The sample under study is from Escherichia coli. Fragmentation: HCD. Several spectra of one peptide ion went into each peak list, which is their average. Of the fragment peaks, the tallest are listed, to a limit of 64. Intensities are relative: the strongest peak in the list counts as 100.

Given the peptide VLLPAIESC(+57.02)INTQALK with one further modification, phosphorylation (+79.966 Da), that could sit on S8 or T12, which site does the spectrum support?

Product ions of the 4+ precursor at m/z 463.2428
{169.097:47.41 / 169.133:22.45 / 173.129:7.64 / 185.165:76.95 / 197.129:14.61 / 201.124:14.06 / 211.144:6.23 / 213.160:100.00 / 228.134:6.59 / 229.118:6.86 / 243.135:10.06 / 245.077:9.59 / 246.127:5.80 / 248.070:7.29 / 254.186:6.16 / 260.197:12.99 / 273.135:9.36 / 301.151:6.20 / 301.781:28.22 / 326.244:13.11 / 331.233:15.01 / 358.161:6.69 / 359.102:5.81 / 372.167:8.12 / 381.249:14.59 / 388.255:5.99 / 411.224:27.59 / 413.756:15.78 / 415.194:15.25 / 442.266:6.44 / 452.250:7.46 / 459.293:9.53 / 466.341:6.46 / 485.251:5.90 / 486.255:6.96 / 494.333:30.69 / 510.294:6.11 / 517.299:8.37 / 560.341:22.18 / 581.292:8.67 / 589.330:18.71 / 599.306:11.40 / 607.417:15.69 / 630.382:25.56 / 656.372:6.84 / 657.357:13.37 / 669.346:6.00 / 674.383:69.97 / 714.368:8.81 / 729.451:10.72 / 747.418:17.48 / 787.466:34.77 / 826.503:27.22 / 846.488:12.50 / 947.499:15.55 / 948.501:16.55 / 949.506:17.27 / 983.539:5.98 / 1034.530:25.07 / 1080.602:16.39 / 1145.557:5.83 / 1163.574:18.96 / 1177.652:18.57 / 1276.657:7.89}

The modification is placed on S8, which gives VLLPAIES(+79.97)C(+57.02)INTQALK. S8 fits y5 at 560.341, y6 at 674.383 and y7 at 787.466; the alternative, T12, fails to.

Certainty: very strong, 99%
Fragment ions: 169.097 int PA, 185.165 a2, 211.144 int LP, 213.160 b2, 228.134 int IN, 243.135 int IE, 260.197 y2, 301.151 int TQA, 326.244 b3, 331.233 y3, 411.224 int PAIE, 415.194 int NTQA, 442.266 y4-NH3, 459.293 y4, 466.341 a5, 494.333 b5, 560.341 y5, 607.417 b6, 656.372 y6-H2O, 657.357 y6-NH3, 674.383 y6, 787.466 y7, 947.499 y8, 948.501 y8 isotope, 949.506 y8 2nd isotope, 1145.557 y10-H3PO4